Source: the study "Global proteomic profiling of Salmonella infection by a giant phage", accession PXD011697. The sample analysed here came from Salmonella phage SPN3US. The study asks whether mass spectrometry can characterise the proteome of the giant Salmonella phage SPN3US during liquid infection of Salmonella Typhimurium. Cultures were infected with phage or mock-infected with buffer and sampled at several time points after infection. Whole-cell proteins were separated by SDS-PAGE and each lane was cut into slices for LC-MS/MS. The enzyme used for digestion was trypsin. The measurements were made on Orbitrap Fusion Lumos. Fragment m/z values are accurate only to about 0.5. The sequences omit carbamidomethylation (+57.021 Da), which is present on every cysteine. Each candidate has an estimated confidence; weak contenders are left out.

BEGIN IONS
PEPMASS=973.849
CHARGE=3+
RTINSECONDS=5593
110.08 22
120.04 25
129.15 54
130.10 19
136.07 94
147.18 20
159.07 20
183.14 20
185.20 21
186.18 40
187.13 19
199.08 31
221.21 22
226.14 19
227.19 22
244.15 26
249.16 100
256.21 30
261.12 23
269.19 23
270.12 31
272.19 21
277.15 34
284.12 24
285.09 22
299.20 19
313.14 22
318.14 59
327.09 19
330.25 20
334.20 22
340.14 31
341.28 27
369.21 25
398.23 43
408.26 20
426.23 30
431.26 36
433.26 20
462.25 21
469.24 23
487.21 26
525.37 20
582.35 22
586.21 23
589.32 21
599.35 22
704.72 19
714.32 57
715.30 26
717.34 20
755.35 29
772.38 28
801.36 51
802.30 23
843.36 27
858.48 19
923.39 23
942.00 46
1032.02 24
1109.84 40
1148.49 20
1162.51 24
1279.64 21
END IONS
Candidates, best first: {"LYGPTGIGVLYGKPELLEAM(+15.99)SPWLGGGK": "highly likely"}
Monoisotopic mass: 2918.5252 Da
Share of listed intensity explained: 47%
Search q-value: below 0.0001
Order taken from the database: L1-Y2, P4-G6, G8-V9, L10-L17, E18-M20, P22-L24
Peak assignments: 147.18 = y1; 261.12 = y3; 318.14 = y4; 714.32 = y7; 801.36 = y8; 1148.49 = y11; 1032.02 = y19++; 1109.84 = y21++; 277.15 = b2; 334.20 = b3; 589.32 = b6; 858.48 = b9; 129.15 = y1-H2O; 186.18 = y2-H2O; 244.15 = y3-NH3; 599.35 = y6-H2O; 942.00 = b18-H2O++; 249.16 = a2; 431.26 = y5 or b4; 136.07 = imm(Y); 159.07 = imm(W); 715.30 = y7 M+1; 802.30 = y8 M+1